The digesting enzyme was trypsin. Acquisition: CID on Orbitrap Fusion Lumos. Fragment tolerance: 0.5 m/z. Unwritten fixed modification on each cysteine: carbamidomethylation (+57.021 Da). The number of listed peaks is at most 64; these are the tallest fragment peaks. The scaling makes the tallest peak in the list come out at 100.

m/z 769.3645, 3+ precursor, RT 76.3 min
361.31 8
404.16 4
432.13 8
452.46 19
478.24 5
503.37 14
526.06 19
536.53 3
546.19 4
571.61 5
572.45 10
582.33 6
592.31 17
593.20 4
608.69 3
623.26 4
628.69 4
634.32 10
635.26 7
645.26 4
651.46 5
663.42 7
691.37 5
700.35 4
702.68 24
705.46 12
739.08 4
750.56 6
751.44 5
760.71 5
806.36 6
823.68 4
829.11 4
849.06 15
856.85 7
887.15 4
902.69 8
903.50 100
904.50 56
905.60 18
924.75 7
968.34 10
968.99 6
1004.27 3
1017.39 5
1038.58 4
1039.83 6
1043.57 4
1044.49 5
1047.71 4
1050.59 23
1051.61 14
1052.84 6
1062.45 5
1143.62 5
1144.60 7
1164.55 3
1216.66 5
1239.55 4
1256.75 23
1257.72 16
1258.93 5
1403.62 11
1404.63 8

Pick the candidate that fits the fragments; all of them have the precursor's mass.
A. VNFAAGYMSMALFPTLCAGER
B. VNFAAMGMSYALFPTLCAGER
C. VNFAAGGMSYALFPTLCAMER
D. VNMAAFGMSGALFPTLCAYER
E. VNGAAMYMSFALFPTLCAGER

Answer: B

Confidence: very strong, 99%
What each peak is:
- y3 or b3, 361.31
- y4 or b4, 432.13
- y8²⁺, 452.46
- b5, 503.37
- y9²⁺, 526.06
- b11²⁺, 572.45
- y10²⁺, 582.33
- y5, 592.31
- y5 13C, 593.20
- b6, 634.32
- b7, 691.37
- b13²⁺, 702.68
- y6, 705.46
- y7, 806.36
- b16-H2O²⁺, 849.06
- y16²⁺, 902.69
- y8, 903.50
- y8 13C, 904.50
- y9, 1050.59
- y9 13C, 1051.61
- b11, 1143.62
- b12, 1256.75
- b12 13C, 1257.72
- b13, 1403.62
- b13 13C, 1404.63